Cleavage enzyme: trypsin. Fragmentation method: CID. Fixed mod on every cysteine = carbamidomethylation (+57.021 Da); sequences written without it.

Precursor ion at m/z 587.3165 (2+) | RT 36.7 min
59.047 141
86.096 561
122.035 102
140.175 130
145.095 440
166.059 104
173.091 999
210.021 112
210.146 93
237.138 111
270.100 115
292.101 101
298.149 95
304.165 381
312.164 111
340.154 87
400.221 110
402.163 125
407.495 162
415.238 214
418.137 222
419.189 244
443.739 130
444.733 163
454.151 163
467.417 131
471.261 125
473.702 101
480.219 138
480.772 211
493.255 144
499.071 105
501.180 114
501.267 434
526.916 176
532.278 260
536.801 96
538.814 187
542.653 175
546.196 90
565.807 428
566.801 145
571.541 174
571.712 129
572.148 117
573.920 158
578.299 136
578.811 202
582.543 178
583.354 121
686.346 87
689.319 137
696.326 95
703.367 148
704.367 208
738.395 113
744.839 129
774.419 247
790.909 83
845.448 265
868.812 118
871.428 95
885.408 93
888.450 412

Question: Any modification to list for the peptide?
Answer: Yes, this peptide carries carbamylation on K6.

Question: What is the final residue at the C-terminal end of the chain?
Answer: It is arginine (R).

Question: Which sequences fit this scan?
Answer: TALNAK(+43.01)IDER 0.85

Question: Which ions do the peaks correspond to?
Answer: y2 +ER (304.165) | y3 +D (419.189) | y4 +I (532.278) | y5 +K(+43.01) (703.367) | y6 +A (774.419) | y7 +N (888.450) | y7++ (444.733) | y8++ +L (501.267) | y9++ +A (536.801) | b2 +TA (173.091) | b4 +LN (400.221) | b5 +A (471.261) | y3-NH3 (402.163) | y5-NH3 (686.346) | y7-NH3 (871.428) | a2 (145.095) | parent-H2O++ (578.299) | parent-NH3++ (578.811) | Imm-L/I (86.096)

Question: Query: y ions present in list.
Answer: y2, y3, y4, y5, y6, y7, y8 and y9.

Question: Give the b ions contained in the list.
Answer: b2, b4 and b5.